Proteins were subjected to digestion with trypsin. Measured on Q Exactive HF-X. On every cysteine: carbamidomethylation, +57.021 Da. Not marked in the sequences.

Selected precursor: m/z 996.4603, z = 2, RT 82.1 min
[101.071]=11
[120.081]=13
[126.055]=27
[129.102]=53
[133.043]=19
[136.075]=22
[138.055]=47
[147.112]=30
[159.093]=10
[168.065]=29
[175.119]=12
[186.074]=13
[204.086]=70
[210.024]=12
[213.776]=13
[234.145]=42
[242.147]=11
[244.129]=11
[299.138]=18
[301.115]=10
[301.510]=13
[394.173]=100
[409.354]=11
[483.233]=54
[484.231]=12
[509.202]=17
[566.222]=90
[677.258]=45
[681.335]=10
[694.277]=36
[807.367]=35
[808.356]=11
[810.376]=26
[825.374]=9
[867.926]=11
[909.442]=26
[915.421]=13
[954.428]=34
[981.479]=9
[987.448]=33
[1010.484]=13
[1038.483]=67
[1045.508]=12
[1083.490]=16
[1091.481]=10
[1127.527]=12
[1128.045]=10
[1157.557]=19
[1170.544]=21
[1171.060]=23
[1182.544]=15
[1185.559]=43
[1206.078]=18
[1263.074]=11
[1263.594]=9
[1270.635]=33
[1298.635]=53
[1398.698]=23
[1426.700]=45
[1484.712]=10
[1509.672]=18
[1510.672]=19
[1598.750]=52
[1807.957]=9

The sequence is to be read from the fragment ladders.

The precursor's neutral mass is 1990.906 Da, given m/z 996.4603 and charge 2+.

The y ladder begins at 19.018 (water plus a proton) and is read from the C-terminus:
y1 147.112: +128.094 = K
y2 234.145: +87.033 = S
y3 394.173: +160.028 = C(+57.02)
y4 509.202: +115.029 = D
y5 566.222: +57.020 = G
y6 694.277: +128.055 = Q
y7 807.367: +113.090 = L/I
y8 954.428: +147.061 = F
y9 1083.490: +129.062 = E
y10 1182.544: +99.054 = V
y ion 1509.672: +327.128 = a gap, not read here
Delta mass, final y ion to intact peptide (MH+): 482.24 = a gap, not read here

b ladder as read from the N-terminus, with a proton (1.007) as the base:
b ion 483.233: +482.226 = a gap, not read here
b ion 681.335: +198.102 = possibly P + T
b ion 810.376: +129.041 = E
b ion 909.442: +99.066 = V
b ion 1038.483: +129.041 = E
b ion 1185.559: +147.076 = F
b ion 1298.635: +113.076 = L/I
b ion 1426.700: +128.065 = Q
b ion 1598.750: +172.050 = possibly D + G
From the last b ion up to MH+ less water: 375.15 = a gap, not read here

Sequence with mass gaps: [482.226][198.102]EVEFLQGDCSK. L = Leu or Ile.

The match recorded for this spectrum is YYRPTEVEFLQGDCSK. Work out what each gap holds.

YYR accounts for the 482.226 gap (calc. 482.228).
PT accounts for the 198.102 gap (calc. 198.100).
Whole peptide: calculated 1990.909 Da, measured 1990.906.

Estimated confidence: 0.99
Fragment ions: 101.071 imm. Q, 120.081 imm. F, 129.102 y1-H2O, 133.043 imm. C(cam), 136.075 imm. Y, 147.112 y1, 234.145 y2, 242.147 LQ internal, 299.138 a2, 301.115 QGD internal, 394.173 y3, 483.233 b3, 509.202 y4, 566.222 y5, 677.258 y6-NH3, 681.335 b5, 694.277 y6, 807.367 y7, 810.376 b6, 909.442 b7, 954.428 y8, 987.448 parent-H2O²⁺, 1010.484 a8, 1038.483 b8, 1083.490 y9, 1157.557 a9, 1182.544 y10, 1185.559 b9, 1270.635 a10, 1298.635 b10, 1398.698 a11, 1426.700 b11, 1509.672 y13, 1510.672 y13 isotope, 1598.750 b13